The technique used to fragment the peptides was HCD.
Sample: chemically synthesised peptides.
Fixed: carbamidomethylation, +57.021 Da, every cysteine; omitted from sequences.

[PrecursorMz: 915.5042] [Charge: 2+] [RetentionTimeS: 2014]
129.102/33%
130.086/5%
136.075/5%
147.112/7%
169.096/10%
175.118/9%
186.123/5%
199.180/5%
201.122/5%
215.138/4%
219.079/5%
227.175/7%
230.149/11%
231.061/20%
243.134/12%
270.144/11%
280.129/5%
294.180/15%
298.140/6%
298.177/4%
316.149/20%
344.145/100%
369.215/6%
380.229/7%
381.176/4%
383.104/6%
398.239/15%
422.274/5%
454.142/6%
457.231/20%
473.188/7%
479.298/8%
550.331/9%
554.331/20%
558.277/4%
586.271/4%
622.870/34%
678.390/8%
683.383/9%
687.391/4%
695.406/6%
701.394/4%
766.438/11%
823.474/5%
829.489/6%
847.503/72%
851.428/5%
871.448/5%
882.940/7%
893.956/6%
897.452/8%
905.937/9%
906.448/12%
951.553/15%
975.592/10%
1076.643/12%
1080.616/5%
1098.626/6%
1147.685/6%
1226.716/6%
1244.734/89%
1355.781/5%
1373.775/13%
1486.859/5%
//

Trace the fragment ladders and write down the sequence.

The precursor at m/z 915.5042, charge 2+, has a neutral mass of 1828.994 Da.

y ions, from the C-terminus, starting at water plus a proton (19.018):
y1 147.112: +128.094 = K
y2 294.180: +147.068 = F
y3 422.274: +128.094 = K
y4 479.298: +57.024 = G
y5 550.331: +71.033 = A
y? 847.503: +297.172 = a stretch that the mass alone does not identify
y? 975.592: +128.089 = K
y? 1076.643: +101.051 = T
y? 1147.685: +71.042 = A
y? 1244.734: +97.049 = P
y? 1373.775: +129.041 = E
y? 1486.859: +113.084 = L/I
The gap from the last y ion to the whole peptide (MH+) is 343.14, which corresponds to a stretch that the mass alone does not identify

b series, N-terminal residue first, counted from a proton (1.007):
b2 231.061: +230.054 = perhaps D + D
b3 344.145: +113.084 = L/I
b4 457.231: +113.086 = L/I
b5 586.271: +129.040 = E

These steps get as far as {230.054}LLEPATK{297.172}AGKFK, leaving the gaps open. Any L could be I.

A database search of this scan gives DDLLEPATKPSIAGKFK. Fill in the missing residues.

The gap of 230.054 is DD, calculated 230.054.
The gap of 297.172 is PSI, calculated 297.169.
The whole peptide comes to 1828.993 Da, against 1828.994 measured.

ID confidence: near certain
Assignments:
147.112: y1
294.180: y2
422.274: y3
479.298: y4
550.331: y5
847.503: y8
975.592: y9
1076.643: y10
1147.685: y11
1244.734: y12
622.870: y12++
1373.775: y13
687.391: y13++
1486.859: y14
231.061: b2
344.145: b3
457.231: b4
586.271: b5
129.102: y1-H2O
130.086: y1-NH3
829.489: y8-H2O
1226.716: y12-H2O
678.390: y13-H2O++
316.149: a3
558.277: a5
169.096: internal-PA
186.123: internal-GK
199.180: internal-LL-CO
201.122: internal-SI
215.138: internal-LE-CO
227.175: internal-LL
230.149: internal-TK
243.134: internal-LE
270.144: internal-PAT
280.129: internal-EPA-H2O
298.140: internal-EPA
298.177: internal-PSI
369.215: internal-PSIA
398.239: internal-PATK
554.331: internal-PSIAGK